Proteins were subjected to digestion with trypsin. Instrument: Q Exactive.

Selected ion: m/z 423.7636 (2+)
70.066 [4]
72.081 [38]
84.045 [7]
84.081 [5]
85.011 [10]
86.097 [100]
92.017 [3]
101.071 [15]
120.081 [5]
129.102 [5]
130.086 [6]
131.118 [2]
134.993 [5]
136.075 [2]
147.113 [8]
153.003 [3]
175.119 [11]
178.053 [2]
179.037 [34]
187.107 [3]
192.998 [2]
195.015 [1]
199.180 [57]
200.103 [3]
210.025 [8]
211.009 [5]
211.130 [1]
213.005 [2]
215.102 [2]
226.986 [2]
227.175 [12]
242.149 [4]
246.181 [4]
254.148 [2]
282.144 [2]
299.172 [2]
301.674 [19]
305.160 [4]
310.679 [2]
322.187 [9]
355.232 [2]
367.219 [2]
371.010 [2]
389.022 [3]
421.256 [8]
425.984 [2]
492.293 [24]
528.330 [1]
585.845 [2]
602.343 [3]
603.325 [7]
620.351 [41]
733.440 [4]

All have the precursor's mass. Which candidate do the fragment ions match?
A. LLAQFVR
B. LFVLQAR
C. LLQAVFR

C, namely LLQAVFR. Number of matched b and y ions: 7 for A, 3 for B and 10 for C.

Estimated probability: 0.99
Fragment assignments: 72.081 is imm V | 84.045 is imm Q-NH3 | 86.097 is imm L/I | 101.071 is imm Q | 120.081 is imm F | 175.119 is y1 | 199.180 is a2 | 200.103 is internal QA | 227.175 is b2 | 242.149 is internal LQ | 299.172 is internal QAV | 305.160 is y2-NH3 | 310.679 is y5(2+) | 322.187 is y2 | 355.232 is b3 | 367.219 is y6(2+) | 421.256 is y3 | 492.293 is y4 | 603.325 is y5-NH3 | 620.351 is y5 | 733.440 is y6